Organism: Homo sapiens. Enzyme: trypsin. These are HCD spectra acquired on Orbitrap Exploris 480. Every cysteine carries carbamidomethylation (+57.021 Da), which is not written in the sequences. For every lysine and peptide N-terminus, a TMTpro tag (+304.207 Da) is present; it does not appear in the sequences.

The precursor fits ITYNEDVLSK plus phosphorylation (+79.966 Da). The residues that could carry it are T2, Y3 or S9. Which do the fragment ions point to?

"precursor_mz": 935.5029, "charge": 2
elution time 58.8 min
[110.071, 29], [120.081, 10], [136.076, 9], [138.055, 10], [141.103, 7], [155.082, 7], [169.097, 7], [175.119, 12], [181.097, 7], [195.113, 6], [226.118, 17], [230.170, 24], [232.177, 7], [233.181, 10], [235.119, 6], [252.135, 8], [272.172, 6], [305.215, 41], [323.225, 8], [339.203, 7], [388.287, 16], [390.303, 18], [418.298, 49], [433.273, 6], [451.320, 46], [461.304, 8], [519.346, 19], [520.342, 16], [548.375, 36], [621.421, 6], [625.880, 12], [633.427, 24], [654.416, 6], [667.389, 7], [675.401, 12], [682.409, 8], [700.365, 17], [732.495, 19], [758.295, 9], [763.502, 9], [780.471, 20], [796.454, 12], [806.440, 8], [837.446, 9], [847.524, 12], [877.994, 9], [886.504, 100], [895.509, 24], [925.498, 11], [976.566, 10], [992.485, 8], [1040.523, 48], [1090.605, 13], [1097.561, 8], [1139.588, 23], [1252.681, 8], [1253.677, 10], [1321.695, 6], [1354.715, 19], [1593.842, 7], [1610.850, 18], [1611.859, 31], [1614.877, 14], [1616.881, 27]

The modification is placed on S9, which gives ITYNEDVLS(ph)K. The site that agrees with b4+ at 796.454, b6+ at 1040.523 and b7+ at 1139.588 is S9 and not Y3. Supporting ion data: b2+ at 519.346, b6+ at 1040.523 and b7+ at 1139.588. Fit: S9, not T2.

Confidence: fairly confident, 90%
Peak annotations: 886.504 (prec-H3PO4++) | 418.298 (b1+) | 1040.523 (b6+) | 451.320 (y1+) | 305.215 (tag ion) | 633.427 (y3-H3PO4+) | 1139.588 (b7+) | 1354.715 (y9-H3PO4+) | 519.346 (b2+) | 732.495 (y4-H3PO4+) | 390.303 (a1+) | 520.342 (y2-H3PO4+) | 1090.605 (y7-H3PO4+) | 847.524 (y5-H3PO4+) | 796.454 (b4+) | 925.498 (b5+) | 1253.677 (y8-H3PO4+) | 976.566 (y6-H3PO4+) | 136.076 (imm. Y) | 682.409 (b3+) | 1252.681 (b8+) | 654.416 (a3+) | 1321.695 (b9-H3PO4+)